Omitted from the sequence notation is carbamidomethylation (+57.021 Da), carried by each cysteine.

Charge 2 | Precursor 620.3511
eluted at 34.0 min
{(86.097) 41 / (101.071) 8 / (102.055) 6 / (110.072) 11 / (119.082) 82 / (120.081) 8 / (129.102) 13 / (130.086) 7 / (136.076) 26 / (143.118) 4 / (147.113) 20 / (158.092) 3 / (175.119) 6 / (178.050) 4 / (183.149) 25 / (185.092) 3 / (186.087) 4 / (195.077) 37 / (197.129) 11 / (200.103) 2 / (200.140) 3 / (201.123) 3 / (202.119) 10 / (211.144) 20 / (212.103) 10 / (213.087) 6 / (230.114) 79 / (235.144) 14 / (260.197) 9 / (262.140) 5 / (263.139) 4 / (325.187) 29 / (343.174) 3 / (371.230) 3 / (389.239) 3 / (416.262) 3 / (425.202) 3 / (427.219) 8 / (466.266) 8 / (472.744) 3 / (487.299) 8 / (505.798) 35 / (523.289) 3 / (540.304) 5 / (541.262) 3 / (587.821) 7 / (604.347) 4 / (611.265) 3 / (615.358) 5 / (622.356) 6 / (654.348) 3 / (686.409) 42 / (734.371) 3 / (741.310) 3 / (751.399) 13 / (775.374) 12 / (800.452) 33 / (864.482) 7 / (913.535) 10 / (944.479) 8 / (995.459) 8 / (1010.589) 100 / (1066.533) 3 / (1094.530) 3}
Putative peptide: TQPLNPTVEIK
P(correct): 0.99
Mods: none
Calculated monoisotopic mass: 1238.6871 Da
Mass error: +0.5 ppm
Explained intensity: 61%
Fragment assignments:
{(86.097) 41 (Imm-L/I) / (101.071) 8 (Imm-Q) / (102.055) 6 (Imm-E) / (110.072) 11 (n/a) / (119.082) 82 (n/a) / (120.081) 8 (n/a) / (129.102) 13 (y1-H2O) / (130.086) 7 (y1-NH3) / (136.076) 26 (n/a) / (143.118) 4 (n/a) / (147.113) 20 (y1) / (158.092) 3 (n/a) / (175.119) 6 (n/a) / (178.050) 4 (n/a) / (183.149) 25 (internal PL-CO) / (185.092) 3 (n/a) / (186.087) 4 (n/a) / (195.077) 37 (n/a) / (197.129) 11 (n/a) / (200.103) 2 (n/a) / (200.140) 3 (n/a) / (201.123) 3 (internal TV) / (202.119) 10 (a2) / (211.144) 20 (internal PL) / (212.103) 10 (b2-H2O) / (213.087) 6 (b2-NH3) / (230.114) 79 (b2) / (235.144) 14 (n/a) / (260.197) 9 (y2) / (262.140) 5 (n/a) / (263.139) 4 (n/a) / (325.187) 29 (internal PLN) / (343.174) 3 (n/a) / (371.230) 3 (y3-H2O) / (389.239) 3 (y3) / (416.262) 3 (n/a) / (425.202) 3 (n/a) / (427.219) 8 (internal PTVE) / (466.266) 8 (n/a) / (472.744) 3 (n/a) / (487.299) 8 (n/a) / (505.798) 35 (y9++) / (523.289) 3 (internal PLNPT) / (540.304) 5 (internal PTVEI) / (541.262) 3 (n/a) / (587.821) 7 (n/a) / (604.347) 4 (n/a) / (611.265) 3 (n/a) / (615.358) 5 (n/a) / (622.356) 6 (internal PLNPTV) / (654.348) 3 (n/a) / (686.409) 42 (y6) / (734.371) 3 (n/a) / (741.310) 3 (n/a) / (751.399) 13 (n/a) / (775.374) 12 (n/a) / (800.452) 33 (y7) / (864.482) 7 (n/a) / (913.535) 10 (y8) / (944.479) 8 (n/a) / (995.459) 8 (n/a) / (1010.589) 100 (y9) / (1066.533) 3 (n/a) / (1094.530) 3 (n/a)}

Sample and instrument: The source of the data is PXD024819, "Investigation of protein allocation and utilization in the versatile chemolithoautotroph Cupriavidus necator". Species: Cupriavidus necator H16. Protein cleavage by trypsin. Mass spectrometer: Q Exactive HF. Fragmentation method: HCD.